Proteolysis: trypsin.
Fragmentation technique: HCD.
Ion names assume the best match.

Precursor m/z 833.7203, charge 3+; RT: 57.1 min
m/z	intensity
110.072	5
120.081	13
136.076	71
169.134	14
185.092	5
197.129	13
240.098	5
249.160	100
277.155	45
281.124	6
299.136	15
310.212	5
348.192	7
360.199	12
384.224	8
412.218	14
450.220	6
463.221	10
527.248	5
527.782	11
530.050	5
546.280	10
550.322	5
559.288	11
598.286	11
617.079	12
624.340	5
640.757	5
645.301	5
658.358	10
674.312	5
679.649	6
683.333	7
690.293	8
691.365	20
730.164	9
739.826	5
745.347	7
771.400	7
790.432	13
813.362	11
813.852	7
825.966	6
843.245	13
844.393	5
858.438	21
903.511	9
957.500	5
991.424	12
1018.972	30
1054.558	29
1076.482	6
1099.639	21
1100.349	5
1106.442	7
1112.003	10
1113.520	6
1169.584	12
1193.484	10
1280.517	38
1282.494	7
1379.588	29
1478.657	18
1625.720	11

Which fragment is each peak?
110.072 imm. H, 120.081 imm. F, 136.076 imm. Y, 185.092 internal PS, 249.160 a2, 277.155 b2, 281.124 internal PSN-H2O, 299.136 internal PSN, 348.192 b3, 412.218 internal PSNL, 463.221 b4, 559.288 internal PSNLF, 640.757 y10++, 658.358 internal PSNLFV, 690.293 y11++, 739.826 y12++, 813.362 y13++, 991.424 y7, 1018.972 y17++, 1076.482 y18++, 1106.442 y8, 1112.003 y19++, 1193.484 y9, 1280.517 y10, 1379.588 y11, 1478.657 y12, 1625.720 y13

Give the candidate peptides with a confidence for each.
1) YLADPSNLFVVSSDFC(cam)HWGQ(deam)R	0.99

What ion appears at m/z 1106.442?
Ion y8 is the peak at m/z 1106.442: the last 8 residues (DFCHWGQR), charge 1+.

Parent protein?
Protein MEMO1 (MEMO1, Q9Y316), residues 176 to 196.

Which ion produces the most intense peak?
The peak at m/z 249.160 is a2: the first 2 residues (YL), charge 1+, minus CO.